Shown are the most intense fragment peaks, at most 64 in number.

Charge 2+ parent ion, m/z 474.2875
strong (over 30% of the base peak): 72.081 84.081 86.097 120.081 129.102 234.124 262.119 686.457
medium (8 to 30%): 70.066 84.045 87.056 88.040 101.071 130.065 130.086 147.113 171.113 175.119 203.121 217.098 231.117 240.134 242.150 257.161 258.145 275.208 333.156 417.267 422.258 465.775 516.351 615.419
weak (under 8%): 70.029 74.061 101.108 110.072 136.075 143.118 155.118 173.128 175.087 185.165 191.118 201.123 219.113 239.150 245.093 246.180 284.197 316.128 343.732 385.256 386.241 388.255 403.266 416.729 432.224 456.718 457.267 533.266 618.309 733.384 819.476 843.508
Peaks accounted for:
m/z 147.113: y1
m/z 275.208: y2
m/z 403.266: y3
m/z 516.351: y4
m/z 615.419: y5
m/z 686.457: y6
m/z 343.732: y6++
m/z 417.267: y7++
m/z 262.119: b2
m/z 333.156: b3
m/z 432.224: b4
m/z 129.102: y1-H2O
m/z 130.086: y1-NH3
m/z 385.256: y3-H2O
m/z 386.241: y3-NH3
m/z 245.093: b2-NH3
m/z 316.128: b3-NH3
m/z 87.056: a1
m/z 234.124: a2
m/z 465.775: parent-NH3++
m/z 143.118: int(AV-CO)
m/z 171.113: int(AV)
m/z 191.118: int(FA-CO)
m/z 219.113: int(FA)
m/z 242.150: int(LQ)
m/z 257.161: int(QK)
m/z 284.197: int(AVL)
m/z 72.081: imm(V)
m/z 84.045: imm(Q-NH3)
m/z 84.081: imm(K-NH3)
m/z 86.097: imm(L/I)
m/z 101.071: imm(Q)
m/z 101.108: imm(K)
m/z 120.081: imm(F)
Top candidate: NFAVLQKK - near certain
PTMs: none; Theoretical neutral mass: 946.5600 Da; Precursor error: +0.5 ppm; Matched intensity: 75%; Bonds covered: 7 of 7; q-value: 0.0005; Residues whose order the peaks leave open: none

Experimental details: The study covers Homo sapiens and Mus musculus. The digestion used trypsin. The instrument used was Q Exactive.